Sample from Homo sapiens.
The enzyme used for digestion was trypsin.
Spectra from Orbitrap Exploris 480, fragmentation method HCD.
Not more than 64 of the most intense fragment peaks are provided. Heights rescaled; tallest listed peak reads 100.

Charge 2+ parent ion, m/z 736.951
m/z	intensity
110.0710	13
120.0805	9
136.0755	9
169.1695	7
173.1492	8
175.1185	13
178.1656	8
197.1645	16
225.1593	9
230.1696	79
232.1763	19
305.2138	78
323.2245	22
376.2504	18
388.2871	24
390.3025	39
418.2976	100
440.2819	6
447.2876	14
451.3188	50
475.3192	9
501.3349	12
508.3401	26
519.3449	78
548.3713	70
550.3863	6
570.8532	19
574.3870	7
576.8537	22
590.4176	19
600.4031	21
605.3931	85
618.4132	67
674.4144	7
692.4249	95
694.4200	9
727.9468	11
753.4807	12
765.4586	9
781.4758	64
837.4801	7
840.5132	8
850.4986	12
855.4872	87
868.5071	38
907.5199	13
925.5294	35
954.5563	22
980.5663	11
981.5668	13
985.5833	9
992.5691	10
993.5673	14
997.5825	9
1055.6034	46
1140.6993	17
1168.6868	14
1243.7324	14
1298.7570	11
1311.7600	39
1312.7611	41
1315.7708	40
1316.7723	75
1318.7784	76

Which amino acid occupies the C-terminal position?
That is lysine (K).

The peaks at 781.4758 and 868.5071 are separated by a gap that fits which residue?
They sit 87.0313 apart, and that matches serine (S) (residue mass 87.0320).

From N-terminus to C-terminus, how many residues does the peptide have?
Its length is 8 residues.

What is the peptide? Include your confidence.
[TMTpro]-LTVYSGPK[TMTpro]
How sure: 0.99

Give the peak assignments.
| m/z | ion |
|---|---|
| 136.0755 | imm Y |
| 305.2138 | tag ion |
| 390.3025 | a1 |
| 418.2976 | b1 |
| 451.3188 | y1 |
| 501.3349 | b2-18 |
| 519.3449 | b2 |
| 548.3713 | y2 |
| 590.4176 | a3 |
| 600.4031 | b3-18 |
| 605.3931 | y3 |
| 618.4132 | b3 |
| 674.4144 | y4-18 |
| 692.4249 | y4 |
| 727.9468 | parent-18^2+ |
| 753.4807 | a4 |
| 781.4758 | b4 |
| 837.4801 | y5-18 |
| 840.5132 | a5 |
| 850.4986 | b5-18 |
| 855.4872 | y5 |
| 868.5071 | b5 |
| 907.5199 | b6-18 |
| 925.5294 | b6 |
| 954.5563 | y6 |
| 1055.6034 | y7 |

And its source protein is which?
Integrin alpha-8 (ITGA8, P53708), residues 46 to 53.

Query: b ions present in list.
b1, b2, b3, b4, b5 and b6.

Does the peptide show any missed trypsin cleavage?
No missed sites.